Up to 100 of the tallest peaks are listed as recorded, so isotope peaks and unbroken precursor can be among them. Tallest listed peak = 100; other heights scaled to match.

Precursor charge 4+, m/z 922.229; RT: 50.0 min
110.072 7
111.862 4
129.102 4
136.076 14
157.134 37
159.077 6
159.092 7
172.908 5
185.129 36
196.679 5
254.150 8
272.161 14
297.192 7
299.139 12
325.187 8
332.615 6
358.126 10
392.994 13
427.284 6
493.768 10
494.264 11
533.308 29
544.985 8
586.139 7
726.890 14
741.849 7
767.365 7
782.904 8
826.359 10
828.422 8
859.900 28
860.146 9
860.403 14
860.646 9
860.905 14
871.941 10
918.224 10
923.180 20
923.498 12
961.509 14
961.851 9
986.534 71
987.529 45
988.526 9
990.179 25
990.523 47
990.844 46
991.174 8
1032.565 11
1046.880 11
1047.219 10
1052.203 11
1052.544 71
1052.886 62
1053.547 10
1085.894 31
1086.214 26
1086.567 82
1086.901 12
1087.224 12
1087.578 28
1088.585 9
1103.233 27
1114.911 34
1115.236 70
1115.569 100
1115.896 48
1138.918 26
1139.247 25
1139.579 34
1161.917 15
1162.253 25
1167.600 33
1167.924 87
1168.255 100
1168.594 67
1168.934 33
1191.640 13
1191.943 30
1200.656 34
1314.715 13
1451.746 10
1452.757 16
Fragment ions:
* 533.308 = y5
* 986.534 = y9
* 493.768 = y9++
* 1200.656 = y11
* 1314.715 = y12
* 1451.746 = y13
* 990.179 = y27+++
* 1052.203 = y28+++
* 1085.894 = y29+++
* 1114.911 = y30+++
* 1167.600 = y32+++
* 185.129 = b2
* 272.161 = b3
* 254.150 = b3-H2O
* 325.187 = b4-H2O
* 157.134 = a2
* 110.072 = imm(H)
* 136.076 = imm(Y)
* 159.092 = imm(W)
* 987.529 = y9 isotope
* 988.526 = y9 2nd isotope
* 1052.544 = y28+++ isotope
* 1052.886 = y28+++ 2nd isotope
* 1115.236 = y30+++ isotope
* 1115.569 = y30+++ 2nd isotope
* 1115.896 = y30+++ 3rd isotope
* 1167.924 = y32+++ isotope
* 1168.255 = y32+++ 2nd isotope
* 1168.594 = y32+++ 3rd isotope
* 1452.757 = y13 isotope
Putative peptide: LASASTWSDGGSVRPSYWLVLHNLTPQIDGSTLR at M+1
Certainty: 0.85
PTMs: none; Explained intensity: 57%; Bond coverage: 11 of 33; From protein: Trinucleotide repeat-containing gene 6B protein (TNRC6B, Q9UPQ9); Species: Homo sapiens

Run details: Source species: Homo sapiens. The protein sample was treated with trypsin for digestion. Precursors were fragmented using HCD.